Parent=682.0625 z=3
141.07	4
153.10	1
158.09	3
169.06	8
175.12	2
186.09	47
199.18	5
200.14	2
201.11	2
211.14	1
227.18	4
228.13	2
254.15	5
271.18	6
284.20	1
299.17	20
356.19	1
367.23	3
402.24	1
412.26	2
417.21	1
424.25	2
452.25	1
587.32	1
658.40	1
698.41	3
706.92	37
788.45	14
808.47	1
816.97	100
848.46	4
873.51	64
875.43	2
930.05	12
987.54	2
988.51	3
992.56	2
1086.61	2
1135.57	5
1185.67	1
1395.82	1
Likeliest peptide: ANILGYPLVVRPSYVLGGR - near certain
Modifications: none
Formula: C95H154N26O24
Explained intensity: 91%
Bond coverage: 9 of 18
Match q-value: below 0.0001
Protein: Carbamoyl phosphate synthase large chain (carB, A0A6L9JNM4)
Organism: Photorhabdus laumondii
Neutral mass: 2043.166 Da
Stretches of unproven order: A1-N2, L8-R11, P12-V15, L16-G18
Annotation: y15++ at 816.97 | y16++ at 873.51 | b2 at 186.09 | y13++ at 706.92 | b3 at 299.17 | y14++ at 788.45 | y17++ at 930.05 | b2-NH3 at 169.06 | a3 at 271.18 | int IL-CO at 199.18 | y8 at 848.46 | int IL at 227.18 | y13-NH3++ at 698.41 | a2 at 158.09 | int NI-CO at 200.14 | y10-NH3 at 1086.61 | y9-NH3 at 987.54 | y1 at 175.12 | b4 at 412.26 | int NI at 228.13 | y11-NH3 at 1185.67 | int PL at 211.14 | y4 at 402.24 | b5-NH3 at 452.25 | y12++ at 658.40 | y13-NH3 at 1395.82 | int ILG at 284.20

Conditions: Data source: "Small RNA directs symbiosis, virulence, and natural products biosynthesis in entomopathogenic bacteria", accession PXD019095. The analysed material came from Photorhabdus laumondii. enzyme=trypsin. Acquisition was done on Q Exactive.